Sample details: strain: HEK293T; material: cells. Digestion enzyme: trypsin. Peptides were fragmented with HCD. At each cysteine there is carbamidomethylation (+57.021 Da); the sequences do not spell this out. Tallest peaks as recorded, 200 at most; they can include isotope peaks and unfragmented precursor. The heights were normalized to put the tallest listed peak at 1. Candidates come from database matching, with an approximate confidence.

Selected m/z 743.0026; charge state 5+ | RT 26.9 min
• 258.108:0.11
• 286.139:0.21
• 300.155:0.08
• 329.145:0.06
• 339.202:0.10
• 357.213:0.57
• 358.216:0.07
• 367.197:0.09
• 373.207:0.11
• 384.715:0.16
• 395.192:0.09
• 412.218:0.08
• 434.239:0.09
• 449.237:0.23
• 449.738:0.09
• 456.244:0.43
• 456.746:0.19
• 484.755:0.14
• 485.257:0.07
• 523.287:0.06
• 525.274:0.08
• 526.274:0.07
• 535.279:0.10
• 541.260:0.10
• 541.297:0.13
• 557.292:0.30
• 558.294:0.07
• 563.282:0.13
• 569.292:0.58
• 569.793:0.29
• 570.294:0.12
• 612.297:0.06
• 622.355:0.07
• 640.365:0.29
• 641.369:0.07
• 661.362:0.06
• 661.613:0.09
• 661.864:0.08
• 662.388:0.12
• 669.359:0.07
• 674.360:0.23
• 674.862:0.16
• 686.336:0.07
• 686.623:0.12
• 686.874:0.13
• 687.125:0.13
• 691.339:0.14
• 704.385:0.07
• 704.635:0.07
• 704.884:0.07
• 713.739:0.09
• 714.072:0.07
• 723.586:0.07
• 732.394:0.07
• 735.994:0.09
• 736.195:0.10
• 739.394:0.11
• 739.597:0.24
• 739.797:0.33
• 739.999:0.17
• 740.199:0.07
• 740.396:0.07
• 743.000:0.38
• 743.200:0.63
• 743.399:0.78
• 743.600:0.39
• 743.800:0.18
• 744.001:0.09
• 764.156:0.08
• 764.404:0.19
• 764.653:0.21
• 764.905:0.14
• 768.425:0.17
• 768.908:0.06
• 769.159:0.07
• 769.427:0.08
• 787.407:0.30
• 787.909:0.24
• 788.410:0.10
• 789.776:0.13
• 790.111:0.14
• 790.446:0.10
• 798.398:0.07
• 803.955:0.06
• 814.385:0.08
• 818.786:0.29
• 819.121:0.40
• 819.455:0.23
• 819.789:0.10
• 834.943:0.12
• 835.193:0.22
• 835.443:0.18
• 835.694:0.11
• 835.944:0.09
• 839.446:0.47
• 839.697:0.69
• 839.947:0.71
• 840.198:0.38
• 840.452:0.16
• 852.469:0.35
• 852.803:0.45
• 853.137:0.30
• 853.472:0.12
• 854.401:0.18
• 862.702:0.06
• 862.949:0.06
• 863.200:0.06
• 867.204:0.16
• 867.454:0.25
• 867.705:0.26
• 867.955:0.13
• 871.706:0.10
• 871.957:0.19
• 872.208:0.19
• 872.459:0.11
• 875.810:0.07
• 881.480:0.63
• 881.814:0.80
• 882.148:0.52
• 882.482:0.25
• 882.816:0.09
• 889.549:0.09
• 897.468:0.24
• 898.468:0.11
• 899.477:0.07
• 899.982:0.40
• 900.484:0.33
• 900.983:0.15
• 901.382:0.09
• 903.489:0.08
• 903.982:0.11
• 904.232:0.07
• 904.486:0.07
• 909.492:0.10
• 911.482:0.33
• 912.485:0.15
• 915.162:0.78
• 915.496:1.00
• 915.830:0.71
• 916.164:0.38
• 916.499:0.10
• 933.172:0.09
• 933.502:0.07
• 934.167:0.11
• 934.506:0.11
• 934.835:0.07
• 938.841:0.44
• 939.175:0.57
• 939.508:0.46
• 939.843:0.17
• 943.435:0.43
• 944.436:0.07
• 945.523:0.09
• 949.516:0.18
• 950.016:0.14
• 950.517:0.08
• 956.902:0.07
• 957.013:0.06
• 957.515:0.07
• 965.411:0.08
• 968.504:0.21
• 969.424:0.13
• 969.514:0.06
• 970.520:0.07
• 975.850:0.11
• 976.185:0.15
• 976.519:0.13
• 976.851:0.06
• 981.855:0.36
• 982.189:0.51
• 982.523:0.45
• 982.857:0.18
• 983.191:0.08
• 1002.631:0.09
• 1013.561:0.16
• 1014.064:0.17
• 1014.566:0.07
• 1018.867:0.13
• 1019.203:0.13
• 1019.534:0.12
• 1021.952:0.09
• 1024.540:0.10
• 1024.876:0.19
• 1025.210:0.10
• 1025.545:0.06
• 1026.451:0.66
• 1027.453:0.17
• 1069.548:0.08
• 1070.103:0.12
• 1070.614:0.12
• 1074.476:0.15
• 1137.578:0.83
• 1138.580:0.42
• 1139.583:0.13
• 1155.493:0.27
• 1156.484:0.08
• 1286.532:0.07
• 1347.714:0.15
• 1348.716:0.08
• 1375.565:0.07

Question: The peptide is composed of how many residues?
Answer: The peptide is 34 residues long.

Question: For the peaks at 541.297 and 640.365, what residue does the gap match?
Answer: Observed difference: 99.068. Matching residue: valine (V). Residue mass: 99.068.

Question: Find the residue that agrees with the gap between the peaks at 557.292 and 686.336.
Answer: The difference is 129.044, which corresponds to glutamate (E), residue mass 129.043.

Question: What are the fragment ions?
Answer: 373.207 [y3 +PEK], 557.292 [y5 +PS], 686.336 [y6 +E], 911.482 [y8 +PK], 456.244 [y8^2], 1137.578 [y10 +PE], 569.292 [y10^2], 1347.714 [y12 +PI], 674.360 [y12^2], 787.407 [y14^2 +PE], 525.274 [y14^3], 899.982 [y16^2 +PK], 949.516 [y17^2 +V], 1013.561 [y18^2 +K], 1070.103 [y19^2 +L], 713.739 [y19^3], 789.776 [y21^3 +DI], 818.786 [y22^3 +S], 852.469 [y23^3 +T], 881.480 [y24^3 +S], 915.162 [y25^3 +T], 938.841 [y26^3 +A], 981.855 [y27^3 +E], 1024.540 [y28^3 +Q], 357.213 [b3 +VKE], 541.297 [b5 +PS], 640.365 [b6 +V], 768.425 [b7 +Q], 384.715 [b7^2], 897.468 [b8 +E], 449.237 [b8^2], 968.504 [b9 +A], 484.755 [b9^2], 1069.548 [b10 +T], 535.279 [b10^2], 957.013 [b18^2], 934.167 [b26^3], 339.202 [b3-H2O], 523.287 [b5-H2O], 622.355 [b6-H2O], 739.394 [precursor-H2O^5], 739.597 [precursor-NH3^5], 743.000 [precursor^5], 258.108 [int(QE)], 329.145 [int(QEA)], 412.218 [int(PSVQ)], 541.260 [int(PSVQE)], 612.297 [int(PSVQEA)], 662.388 [int(PKPEPI)], 358.216 [b3 13C], 449.738 [b8^2 13C], 456.746 [y8^2 13C], 485.257 [b9^2 13C], 558.294 [y5 13C], 569.793 [y10^2 13C], 570.294 [y10^2 13C2], 641.369 [b6 13C], 674.862 [y12^2 13C], 714.072 [y19^3 13C], 739.797 [precursor-NH3^5 13C], 739.999 [precursor-NH3^5 13C2], 740.199 [precursor-NH3^5 13C3], 743.200 [precursor^5 13C], 743.399 [precursor^5 13C2], 743.600 [precursor^5 13C3], 769.427 [b7 13C], 787.909 [y14^2 13C], 788.410 [y14^2 13C2], 790.111 [y21^3 13C], 790.446 [y21^3 13C2], 819.121 [y22^3 13C], 819.455 [y22^3 13C2], 819.789 [y22^3 13C3], 852.803 [y23^3 13C], 853.137 [y23^3 13C2], 853.472 [y23^3 13C3], 881.814 [y24^3 13C], 882.148 [y24^3 13C2], 882.482 [y24^3 13C3], 898.468 [b8 13C], 899.477 [b8 13C2], 900.484 [y16^2 13C], 900.983 [y16^2 13C2], 912.485 [y8 13C], 915.496 [y25^3 13C], 915.830 [y25^3 13C2], 916.164 [y25^3 13C3], 934.506 [b26^3 13C], 934.835 [b26^3 13C2], 939.175 [y26^3 13C], 939.508 [y26^3 13C2], 939.843 [y26^3 13C3], 950.016 [y17^2 13C], 950.517 [y17^2 13C2], 957.515 [b18^2 13C], 969.514 [b9 13C], 970.520 [b9 13C2], 982.189 [y27^3 13C], 982.523 [y27^3 13C2], 982.857 [y27^3 13C3], 1014.064 [y18^2 13C], 1014.566 [y18^2 13C2], 1024.876 [y28^3 13C], 1025.210 [y28^3 13C2], 1025.545 [y28^3 13C3], 1070.614 [y19^2 13C], 1138.580 [y10 13C], 1139.583 [y10 13C2], 1348.716 [y12 13C]

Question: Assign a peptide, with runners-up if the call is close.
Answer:
#1 VKEPSVQEATSTSDILKVPKPEPIPEPKEPSPEK | firm